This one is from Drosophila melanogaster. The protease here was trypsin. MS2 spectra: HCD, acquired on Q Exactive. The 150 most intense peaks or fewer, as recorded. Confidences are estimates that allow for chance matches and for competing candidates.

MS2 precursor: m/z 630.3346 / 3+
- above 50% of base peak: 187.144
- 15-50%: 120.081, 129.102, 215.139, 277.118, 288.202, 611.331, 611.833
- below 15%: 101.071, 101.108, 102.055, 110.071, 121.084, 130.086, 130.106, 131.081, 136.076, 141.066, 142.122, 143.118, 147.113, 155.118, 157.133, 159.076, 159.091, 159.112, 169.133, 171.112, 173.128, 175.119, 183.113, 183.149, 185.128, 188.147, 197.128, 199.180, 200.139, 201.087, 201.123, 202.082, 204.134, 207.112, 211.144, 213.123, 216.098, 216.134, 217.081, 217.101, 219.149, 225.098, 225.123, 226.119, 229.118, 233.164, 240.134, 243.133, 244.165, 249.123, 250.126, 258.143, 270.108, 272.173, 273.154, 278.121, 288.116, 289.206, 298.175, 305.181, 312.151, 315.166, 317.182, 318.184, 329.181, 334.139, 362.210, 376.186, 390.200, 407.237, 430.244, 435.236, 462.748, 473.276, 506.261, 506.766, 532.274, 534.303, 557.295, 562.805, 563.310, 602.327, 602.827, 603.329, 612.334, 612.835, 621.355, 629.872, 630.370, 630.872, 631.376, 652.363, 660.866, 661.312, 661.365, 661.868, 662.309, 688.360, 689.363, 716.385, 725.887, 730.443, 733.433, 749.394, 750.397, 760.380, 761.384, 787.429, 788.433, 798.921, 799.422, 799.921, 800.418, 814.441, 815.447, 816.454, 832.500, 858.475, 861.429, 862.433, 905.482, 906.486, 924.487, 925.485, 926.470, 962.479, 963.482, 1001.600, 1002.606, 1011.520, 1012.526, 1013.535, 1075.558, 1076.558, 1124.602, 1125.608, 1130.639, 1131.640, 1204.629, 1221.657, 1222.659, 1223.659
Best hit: KAEIDKELTTVEEDIR (prob. 0.90)
Mass error: +1.6 ppm; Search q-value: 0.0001; Source protein: AT01712p (Dmel\CG11125, Q6NMT8); Observed mass: 1887.982 Da; Order taken from the database: K1-A2, I4-D5, K6-E7, E13-D14
Fragment assignments:
a1: 101.108
immonium E: 102.055
y1: 175.119
b2-NH3: 183.113
b2: 200.139
b4-NH3++: 213.123
y2: 288.202
y2 isotope: 289.206
b3-NH3: 312.151
b3: 329.181
y4: 532.274
b5: 557.295
y5: 661.312
y5 isotope: 662.309
y6: 760.380
y6 isotope: 761.384
b7: 814.441
y7: 861.429
y7 isotope: 862.433
y8: 962.479
y8 isotope: 963.482
b9-NH3: 1011.520
b9-NH3 isotope: 1012.526
b9-NH3 2nd isotope: 1013.535
y9: 1075.558
y9 isotope: 1076.558